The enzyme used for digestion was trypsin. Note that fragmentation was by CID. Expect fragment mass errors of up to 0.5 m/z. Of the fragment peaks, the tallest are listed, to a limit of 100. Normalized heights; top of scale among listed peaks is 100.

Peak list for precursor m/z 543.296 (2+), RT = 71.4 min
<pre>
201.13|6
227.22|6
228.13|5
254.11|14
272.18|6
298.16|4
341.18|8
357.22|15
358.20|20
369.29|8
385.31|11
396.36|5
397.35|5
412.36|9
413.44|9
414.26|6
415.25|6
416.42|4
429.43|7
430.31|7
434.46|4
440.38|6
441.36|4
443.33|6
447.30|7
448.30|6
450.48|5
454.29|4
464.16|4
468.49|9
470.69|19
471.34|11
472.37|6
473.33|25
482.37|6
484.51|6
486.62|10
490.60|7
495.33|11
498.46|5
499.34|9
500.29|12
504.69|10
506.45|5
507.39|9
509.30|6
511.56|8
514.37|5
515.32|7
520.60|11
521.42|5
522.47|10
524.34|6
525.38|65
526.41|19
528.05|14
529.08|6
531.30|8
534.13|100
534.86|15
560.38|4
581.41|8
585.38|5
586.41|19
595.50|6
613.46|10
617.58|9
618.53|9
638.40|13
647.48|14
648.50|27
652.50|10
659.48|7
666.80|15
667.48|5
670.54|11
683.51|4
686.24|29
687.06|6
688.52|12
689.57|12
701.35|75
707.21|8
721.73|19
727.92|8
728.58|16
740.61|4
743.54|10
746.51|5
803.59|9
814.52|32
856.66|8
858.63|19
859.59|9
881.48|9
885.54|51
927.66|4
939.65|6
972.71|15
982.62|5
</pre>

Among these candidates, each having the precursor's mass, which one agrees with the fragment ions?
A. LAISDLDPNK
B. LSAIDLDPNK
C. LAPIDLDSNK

B - LSAIDLDPNK. b and y ions matched: 12 for A, 16 for B and 3 for C.

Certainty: secure, 99%
Identified fragments: y3 (358.20), y4 (473.33), y5 (586.41), y6 (701.35), y7 (814.52), y8 (885.54), y9 (972.71), b2 (201.13), b3 (272.18), b4 (385.31), b5 (500.29), b6 (613.46), b7 (728.58), b9 (939.65), y6-H2O (683.51), b3-H2O (254.11), b5-H2O (482.37), b6-H2O (595.50), parent-H2O²⁺ (534.13)